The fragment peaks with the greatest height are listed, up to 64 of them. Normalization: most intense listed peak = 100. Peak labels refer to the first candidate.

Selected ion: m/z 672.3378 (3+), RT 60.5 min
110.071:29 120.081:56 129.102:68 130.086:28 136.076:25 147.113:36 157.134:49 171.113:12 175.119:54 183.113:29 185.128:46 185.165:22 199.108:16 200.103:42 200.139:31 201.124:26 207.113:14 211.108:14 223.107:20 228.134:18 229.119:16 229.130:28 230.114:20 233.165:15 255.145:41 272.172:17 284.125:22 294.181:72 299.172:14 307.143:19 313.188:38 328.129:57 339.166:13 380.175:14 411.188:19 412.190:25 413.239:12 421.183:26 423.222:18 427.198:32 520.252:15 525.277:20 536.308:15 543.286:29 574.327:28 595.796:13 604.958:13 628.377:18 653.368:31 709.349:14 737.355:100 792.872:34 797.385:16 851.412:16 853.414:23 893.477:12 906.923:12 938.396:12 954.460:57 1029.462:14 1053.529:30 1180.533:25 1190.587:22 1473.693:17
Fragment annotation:
737.355,y13(2+)
294.181,y2
129.102,y1-18
954.460,y8
120.081,imm F
157.134,a2
185.128,b2
200.103,int. AQ
313.188,b3
147.113,y1
792.872,y14-18(2+)
200.139,int. QV-28
1053.529,y9
110.071,imm H
183.113,int. VT-18
130.086,y1-17
421.183,int. PGEH
201.124,int. VT
853.414,y7
284.125,int. EPG
1190.587,y10
228.134,int. QV
423.222,y3
1473.693,y13
851.412,y15(2+)
229.119,int. VE
520.252,int. PGEHV
536.308,y4
211.108,int. VE-18
299.172,int. AQV
595.796,y10(2+)
906.923,y16-17(2+)
Candidate peptides: {"LAQVEPGEHVTGMELEFK picked at isotope +1": "probable, 90%"}
Intensity explained: 59%; Protein match: Receptor-type tyrosine-protein phosphatase S (PTPRS, Q13332); Position in protein: 1668-1685; Taxon: Homo sapiens; Order taken from the database: L1-A2, V4-E5, P6-E8, G12-E14

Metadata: The sample was prepared from Homo sapiens. Recorded for this sample: clinical group: histologically normal; time: adult; material: spinal cord; extract: basic reversed-phase peptide fractionation; method: basic reversed-phase fractionation, LTQ Orbitrap Elite; fraction: 08. Cleavage enzyme: trypsin. Fragmentation was done with HCD.